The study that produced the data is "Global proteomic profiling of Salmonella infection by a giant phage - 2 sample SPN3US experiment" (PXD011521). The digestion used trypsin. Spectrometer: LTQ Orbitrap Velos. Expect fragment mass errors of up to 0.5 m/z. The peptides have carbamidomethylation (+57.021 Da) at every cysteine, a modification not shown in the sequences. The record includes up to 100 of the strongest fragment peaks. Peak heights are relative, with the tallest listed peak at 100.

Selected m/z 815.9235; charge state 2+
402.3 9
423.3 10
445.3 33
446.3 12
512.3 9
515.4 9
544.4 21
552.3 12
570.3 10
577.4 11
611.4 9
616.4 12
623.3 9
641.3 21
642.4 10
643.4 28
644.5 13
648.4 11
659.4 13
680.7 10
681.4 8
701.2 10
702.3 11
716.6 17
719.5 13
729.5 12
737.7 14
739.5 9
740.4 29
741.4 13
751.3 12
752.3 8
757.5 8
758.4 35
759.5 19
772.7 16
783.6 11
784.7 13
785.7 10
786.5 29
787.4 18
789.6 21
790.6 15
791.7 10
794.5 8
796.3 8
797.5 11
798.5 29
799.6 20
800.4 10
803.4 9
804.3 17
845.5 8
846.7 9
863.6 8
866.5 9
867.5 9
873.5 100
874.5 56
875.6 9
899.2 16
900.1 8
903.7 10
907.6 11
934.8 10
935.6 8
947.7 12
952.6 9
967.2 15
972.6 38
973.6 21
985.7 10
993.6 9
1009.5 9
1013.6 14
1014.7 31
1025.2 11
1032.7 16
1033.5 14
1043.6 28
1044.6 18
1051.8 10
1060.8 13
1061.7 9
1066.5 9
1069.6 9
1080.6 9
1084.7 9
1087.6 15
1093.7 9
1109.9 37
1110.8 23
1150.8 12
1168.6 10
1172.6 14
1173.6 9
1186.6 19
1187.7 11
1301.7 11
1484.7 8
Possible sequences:
  ESIEEAVSE[+14.0157]VVNALK [0.90]
Cleavages seen: 10 of 14 | Precursor neutral mass: 1629.832 Da
Matched peaks: y4 at 445.3; y4 13C at 446.3; y5 at 544.4; b5-H2O at 570.3; b6-H2O at 641.3; b6-H2O 13C at 642.4; y6 at 643.4; y6 13C at 644.5; b6 at 659.4; b7 at 758.4; b7 13C at 759.5; y7 at 786.5; y7 13C at 787.4; b8 at 845.5; y8 at 873.5; y8 13C at 874.5; y9 at 972.6; y9 13C at 973.6; y10 at 1043.6; y10 13C at 1044.6; b10 at 1087.6; b11-H2O at 1168.6; y11 at 1172.6; y11 13C at 1173.6; b11 at 1186.6; b11 13C at 1187.7; y12 at 1301.7; b14 at 1484.7